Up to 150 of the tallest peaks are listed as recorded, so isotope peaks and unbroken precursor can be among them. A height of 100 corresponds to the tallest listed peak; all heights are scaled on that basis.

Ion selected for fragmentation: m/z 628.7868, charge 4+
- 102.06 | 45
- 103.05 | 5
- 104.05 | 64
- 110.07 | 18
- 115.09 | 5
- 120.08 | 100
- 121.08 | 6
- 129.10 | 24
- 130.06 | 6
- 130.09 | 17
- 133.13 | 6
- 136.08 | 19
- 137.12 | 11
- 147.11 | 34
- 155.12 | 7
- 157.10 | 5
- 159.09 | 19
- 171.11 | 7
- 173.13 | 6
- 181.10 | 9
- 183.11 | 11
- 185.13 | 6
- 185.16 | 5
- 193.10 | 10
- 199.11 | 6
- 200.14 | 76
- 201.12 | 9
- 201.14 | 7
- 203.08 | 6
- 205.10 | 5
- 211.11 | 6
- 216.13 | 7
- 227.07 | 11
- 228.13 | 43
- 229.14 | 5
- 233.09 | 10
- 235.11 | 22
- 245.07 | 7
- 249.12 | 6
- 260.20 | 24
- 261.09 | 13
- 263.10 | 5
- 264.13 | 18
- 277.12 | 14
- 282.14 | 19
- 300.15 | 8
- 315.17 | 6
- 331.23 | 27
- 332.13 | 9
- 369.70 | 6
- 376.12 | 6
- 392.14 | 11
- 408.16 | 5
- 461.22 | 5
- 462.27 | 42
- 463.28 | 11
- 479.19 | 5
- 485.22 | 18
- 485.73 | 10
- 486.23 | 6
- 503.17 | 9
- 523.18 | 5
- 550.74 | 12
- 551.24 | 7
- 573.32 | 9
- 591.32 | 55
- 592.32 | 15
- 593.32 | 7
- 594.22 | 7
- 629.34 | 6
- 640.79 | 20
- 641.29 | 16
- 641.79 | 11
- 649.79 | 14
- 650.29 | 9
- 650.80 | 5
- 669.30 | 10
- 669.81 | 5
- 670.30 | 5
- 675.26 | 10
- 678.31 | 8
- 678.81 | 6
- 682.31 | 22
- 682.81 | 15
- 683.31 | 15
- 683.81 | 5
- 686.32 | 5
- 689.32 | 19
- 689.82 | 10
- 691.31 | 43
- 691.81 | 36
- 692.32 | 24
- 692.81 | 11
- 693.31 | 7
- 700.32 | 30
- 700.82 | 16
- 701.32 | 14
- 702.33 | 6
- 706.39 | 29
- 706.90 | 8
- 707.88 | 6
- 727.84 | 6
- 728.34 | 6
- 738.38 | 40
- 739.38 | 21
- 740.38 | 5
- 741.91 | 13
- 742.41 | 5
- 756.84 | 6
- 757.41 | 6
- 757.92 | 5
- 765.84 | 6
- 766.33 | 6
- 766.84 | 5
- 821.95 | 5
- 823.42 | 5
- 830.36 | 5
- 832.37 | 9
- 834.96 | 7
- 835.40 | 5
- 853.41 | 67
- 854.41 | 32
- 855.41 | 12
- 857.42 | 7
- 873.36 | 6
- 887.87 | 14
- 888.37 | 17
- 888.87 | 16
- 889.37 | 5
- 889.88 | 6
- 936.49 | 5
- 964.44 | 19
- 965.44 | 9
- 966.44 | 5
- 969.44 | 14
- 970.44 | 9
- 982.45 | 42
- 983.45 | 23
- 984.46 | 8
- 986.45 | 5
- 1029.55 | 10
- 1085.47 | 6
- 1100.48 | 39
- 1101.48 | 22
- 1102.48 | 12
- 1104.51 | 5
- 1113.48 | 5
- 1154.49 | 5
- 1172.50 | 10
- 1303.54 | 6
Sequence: NLSKEEMHMPTTMEDFEMALK, firm, 99%
Precursor error: +1.1 ppm
Share of listed intensity explained: 77%
Source protein: Katanin p60 ATPase-containing subunit A1 (KATNA1, O75449)
Protein's organism: Homo sapiens
Assigned peaks:
102.06 imm(E)
104.05 imm(M)
110.07 imm(H)
120.08 imm(F)
121.08 imm(F)+i
129.10 y1-18
130.09 y1-17
147.11 y1
171.11 internal PT-28
173.13 internal LS-28
181.10 internal PT-18
183.11 internal LS-18
185.13 internal AL
199.11 internal PT
200.14 a2
201.12 internal LS
201.14 a2+i
203.08 internal MA
205.10 internal TM-28
211.11 b2-17
216.13 internal SK
227.07 internal ED-18
228.13 b2
229.14 b2+i
233.09 internal TM
235.11 internal DF-28
245.07 internal ED
249.12 internal FE-28
260.20 y2
261.09 internal EM
263.10 internal DF
277.12 internal FE
282.14 internal PTT-18
300.15 internal PTT
315.17 b3
331.23 y3
332.13 internal EMA
369.70 y6^2
376.12 internal MED
392.14 internal EDF
408.16 internal FEM
462.27 y4
463.28 y4+i
479.19 internal FEMA
485.22 b8^2
485.73 b8^2+i
486.23 b8^2+2i
523.18 internal MEDF
550.74 b9^2
591.32 y5
592.32 y5+i
593.32 y5+2i
640.79 b11-18^2
641.29 b11-18^2+i
641.79 b11-18^2+2i
649.79 b11^2
650.29 b11^2+i
650.80 b11^2+2i
675.26 internal PTTMED
691.31 b12-18^2
691.81 b12-18^2+i
692.32 b12-18^2+2i
692.81 b12-18^2+3i
700.32 b12^2
700.82 b12^2+i
701.32 b12^2+2i
738.38 y6
739.38 y6+i
740.38 y6+2i
756.84 b13-18^2
765.84 b13^2
766.33 b13^2+i
766.84 b13^2+2i
830.36 b14^2
835.40 y7-18
853.41 y7
854.41 y7+i
887.87 b15^2
888.37 b15^2+i
888.87 b15^2+2i
889.37 b15^2+3i
964.44 y8-18
965.44 y8-18+i
966.44 y8-18+2i
969.44 b8
970.44 b8+i
982.45 y8
983.45 y8+i
984.46 y8+2i
1100.48 b9
1101.48 b9+i
1102.48 b9+2i
1113.48 y9

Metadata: Organism: Homo sapiens. Recorded for this sample: extract: whole proteome; method: triplex SILAC (light/medium/heavy), basic reversed-phase fractionation, Q Exactive; silac mix: light lenalidomide 1 uM, medium lenalidomide 10 uM, heavy DMSO; fraction: 06. The proteins were cleaved with trypsin. Acquired with HCD fragmentation.